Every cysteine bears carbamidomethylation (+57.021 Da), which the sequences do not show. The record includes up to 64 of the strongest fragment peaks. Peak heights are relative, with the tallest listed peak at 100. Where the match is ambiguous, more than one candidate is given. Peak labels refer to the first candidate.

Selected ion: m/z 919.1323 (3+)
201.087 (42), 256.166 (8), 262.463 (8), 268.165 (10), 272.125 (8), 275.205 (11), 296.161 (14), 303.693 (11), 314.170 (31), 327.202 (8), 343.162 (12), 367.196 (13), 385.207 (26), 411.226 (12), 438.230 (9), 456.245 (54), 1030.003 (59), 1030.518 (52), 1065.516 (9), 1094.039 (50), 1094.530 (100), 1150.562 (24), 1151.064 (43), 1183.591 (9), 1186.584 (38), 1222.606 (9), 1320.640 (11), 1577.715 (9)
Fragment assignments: 275.205 -> y2 +KK, 1183.591 -> y10, 1320.640 -> y11 +H, 1577.715 -> y14 +DAA, 1030.003 -> y19++, 1065.516 -> y20++ +A, 1094.039 -> y21++ +G, 1150.562 -> y22++ +I, 201.087 -> b2 +EA, 314.170 -> b3 +L, 385.207 -> b4 +A, 456.245 -> b5 +A, 296.161 -> b3-H2O, 367.196 -> b4-H2O, 438.230 -> b5-H2O, 256.166 -> internal ALA, 327.202 -> internal ALAA, 411.226 -> internal PAEL, 1151.064 -> y22++ 13C
Peptide candidates:
1) EALAAIGAPAELADAAHSTEYDEALKK | 90%
Mods: none
Calculated monoisotopic mass: 2754.3712 Da
Explained intensity: 64%
Backbone bonds with an ion: 11 of 26
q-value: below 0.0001
Taxon: Amycolatopsis mediterranei
Observed mass: 2754.375 Da

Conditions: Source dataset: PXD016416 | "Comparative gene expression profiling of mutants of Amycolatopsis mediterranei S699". The analysed material came from Amycolatopsis mediterranei S699. Sample details: material: cells. Proteolysis: trypsin. Tandem mass spectra were obtained on Q Exactive.